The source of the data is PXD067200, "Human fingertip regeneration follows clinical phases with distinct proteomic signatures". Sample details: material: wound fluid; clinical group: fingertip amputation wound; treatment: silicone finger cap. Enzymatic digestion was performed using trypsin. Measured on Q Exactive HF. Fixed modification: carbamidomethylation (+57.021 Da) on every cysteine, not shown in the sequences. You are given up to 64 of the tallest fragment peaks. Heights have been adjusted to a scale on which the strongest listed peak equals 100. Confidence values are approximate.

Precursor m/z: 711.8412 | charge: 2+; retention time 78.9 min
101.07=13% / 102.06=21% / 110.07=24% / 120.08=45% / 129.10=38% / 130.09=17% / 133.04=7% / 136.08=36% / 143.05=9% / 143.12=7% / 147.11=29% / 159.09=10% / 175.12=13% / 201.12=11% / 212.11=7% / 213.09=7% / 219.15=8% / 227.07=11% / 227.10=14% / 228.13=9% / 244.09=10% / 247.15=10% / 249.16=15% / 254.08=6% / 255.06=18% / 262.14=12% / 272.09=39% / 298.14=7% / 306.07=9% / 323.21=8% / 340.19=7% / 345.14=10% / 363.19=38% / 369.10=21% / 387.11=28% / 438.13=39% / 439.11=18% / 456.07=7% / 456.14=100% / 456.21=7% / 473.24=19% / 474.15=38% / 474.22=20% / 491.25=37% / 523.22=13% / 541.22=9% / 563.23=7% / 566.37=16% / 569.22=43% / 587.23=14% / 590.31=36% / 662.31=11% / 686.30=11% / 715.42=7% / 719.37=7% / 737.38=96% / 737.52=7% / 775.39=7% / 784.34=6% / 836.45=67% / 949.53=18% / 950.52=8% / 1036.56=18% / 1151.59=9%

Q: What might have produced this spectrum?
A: (fo)-NEDSLVFVQTDK
Confidence: 85%
Not ruled out: none

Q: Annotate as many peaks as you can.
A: {"b4-H2O": 456.14, "y6": 737.38, "y7": 836.45, "Imm-F": 120.08, "b5-H2O": 569.22, "b2": 272.09, "y1-H2O": 129.10, "b4": 474.15, "y3": 363.19, "y4": 491.25, "y5": 590.31, "y1": 147.11, "b3": 387.11, "b3-H2O": 369.10, "Imm-E": 102.06, "y4-NH3": 474.22, "y4-H2O": 473.24, "y9": 1036.56, "y8": 949.53, "b2-NH3": 255.06, "y1-NH3": 130.09, "b5": 587.23, "Imm-Q": 101.07, "y2": 262.14, "int SL": 201.12, "b6": 686.30, "a2": 244.09, "int VF": 247.15, "int QTD": 345.14, "int VQ": 228.13, "y10": 1151.59, "b1": 143.05, "int VF-CO": 219.15, "y6-H2O": 719.37, "b2-H2O": 254.08}

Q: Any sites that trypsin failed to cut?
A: No missed sites.